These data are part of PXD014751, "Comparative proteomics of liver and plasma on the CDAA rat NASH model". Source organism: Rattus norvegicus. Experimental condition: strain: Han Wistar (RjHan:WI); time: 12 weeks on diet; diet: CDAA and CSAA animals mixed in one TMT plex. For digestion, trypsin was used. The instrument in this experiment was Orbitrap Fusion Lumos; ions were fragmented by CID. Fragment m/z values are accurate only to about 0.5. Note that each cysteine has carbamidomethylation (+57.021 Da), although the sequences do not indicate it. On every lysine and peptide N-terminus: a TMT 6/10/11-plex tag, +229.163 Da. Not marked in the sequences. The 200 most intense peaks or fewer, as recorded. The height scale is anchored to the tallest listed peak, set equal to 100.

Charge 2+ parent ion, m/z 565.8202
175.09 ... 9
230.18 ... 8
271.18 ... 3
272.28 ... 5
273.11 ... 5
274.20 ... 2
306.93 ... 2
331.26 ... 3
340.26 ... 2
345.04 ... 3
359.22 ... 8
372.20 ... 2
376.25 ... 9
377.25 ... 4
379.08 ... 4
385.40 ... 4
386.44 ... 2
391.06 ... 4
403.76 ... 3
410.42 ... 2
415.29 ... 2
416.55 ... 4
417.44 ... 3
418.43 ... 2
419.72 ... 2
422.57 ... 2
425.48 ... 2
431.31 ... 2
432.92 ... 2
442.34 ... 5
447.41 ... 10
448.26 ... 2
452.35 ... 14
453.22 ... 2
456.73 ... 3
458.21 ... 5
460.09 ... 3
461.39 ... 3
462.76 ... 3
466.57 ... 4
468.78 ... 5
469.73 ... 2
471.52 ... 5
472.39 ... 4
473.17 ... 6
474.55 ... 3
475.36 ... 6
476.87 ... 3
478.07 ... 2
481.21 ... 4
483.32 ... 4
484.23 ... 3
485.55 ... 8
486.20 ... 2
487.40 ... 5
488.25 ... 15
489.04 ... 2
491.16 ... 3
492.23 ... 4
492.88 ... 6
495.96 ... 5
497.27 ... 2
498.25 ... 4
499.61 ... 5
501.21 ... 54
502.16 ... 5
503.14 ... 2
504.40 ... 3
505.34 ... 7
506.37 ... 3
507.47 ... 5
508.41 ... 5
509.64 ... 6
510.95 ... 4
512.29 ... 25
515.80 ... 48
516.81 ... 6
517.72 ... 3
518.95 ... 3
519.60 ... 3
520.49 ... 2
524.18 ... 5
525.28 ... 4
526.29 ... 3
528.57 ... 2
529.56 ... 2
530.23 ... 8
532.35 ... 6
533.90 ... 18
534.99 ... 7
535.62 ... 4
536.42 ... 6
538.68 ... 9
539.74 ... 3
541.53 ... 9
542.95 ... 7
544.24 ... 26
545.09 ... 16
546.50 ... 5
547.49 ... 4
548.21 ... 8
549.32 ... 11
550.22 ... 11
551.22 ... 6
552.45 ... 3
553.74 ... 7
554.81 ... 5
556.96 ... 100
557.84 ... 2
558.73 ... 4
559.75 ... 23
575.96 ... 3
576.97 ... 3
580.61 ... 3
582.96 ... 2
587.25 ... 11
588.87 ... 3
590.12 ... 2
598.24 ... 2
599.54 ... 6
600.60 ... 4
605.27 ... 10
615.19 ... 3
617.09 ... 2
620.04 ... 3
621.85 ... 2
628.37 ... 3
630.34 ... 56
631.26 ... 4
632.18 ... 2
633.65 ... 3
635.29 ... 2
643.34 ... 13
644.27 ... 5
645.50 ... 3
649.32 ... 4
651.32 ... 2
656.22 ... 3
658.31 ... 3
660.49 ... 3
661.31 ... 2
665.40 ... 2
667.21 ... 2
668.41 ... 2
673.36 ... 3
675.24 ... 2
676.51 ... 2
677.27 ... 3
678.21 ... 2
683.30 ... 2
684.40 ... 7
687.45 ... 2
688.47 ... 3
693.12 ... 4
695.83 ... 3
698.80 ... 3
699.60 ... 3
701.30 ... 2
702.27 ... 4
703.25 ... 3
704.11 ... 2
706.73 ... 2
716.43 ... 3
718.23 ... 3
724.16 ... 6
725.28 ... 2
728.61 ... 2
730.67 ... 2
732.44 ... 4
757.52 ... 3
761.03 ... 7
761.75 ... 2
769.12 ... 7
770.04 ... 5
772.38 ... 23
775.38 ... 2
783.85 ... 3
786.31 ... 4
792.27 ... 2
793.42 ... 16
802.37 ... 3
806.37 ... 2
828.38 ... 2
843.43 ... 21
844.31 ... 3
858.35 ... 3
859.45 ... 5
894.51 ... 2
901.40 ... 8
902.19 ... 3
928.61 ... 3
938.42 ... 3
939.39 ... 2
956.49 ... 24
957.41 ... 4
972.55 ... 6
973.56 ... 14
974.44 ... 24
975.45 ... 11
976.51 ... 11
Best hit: EEVGQAIR [high] or EEVGQALR [very low]
Mass alone cannot separate the I and L versions.
Monoisotopic mass: 1129.6294 Da; Precursor mass error: -3.2 ppm; Intensity explained: 20%; Backbone bonds with an ion: 4 of 7
Explained peaks for the first candidate: 175.09 -> y1, 544.24 -> y5, 643.34 -> y6, 488.25 -> b2, 587.25 -> b3, 843.43 -> b6, 956.49 -> b7, 772.38 -> y7 or b5, 556.96 -> parent-H2O(2+), 844.31 -> b6 iso1, 957.41 -> b7 iso1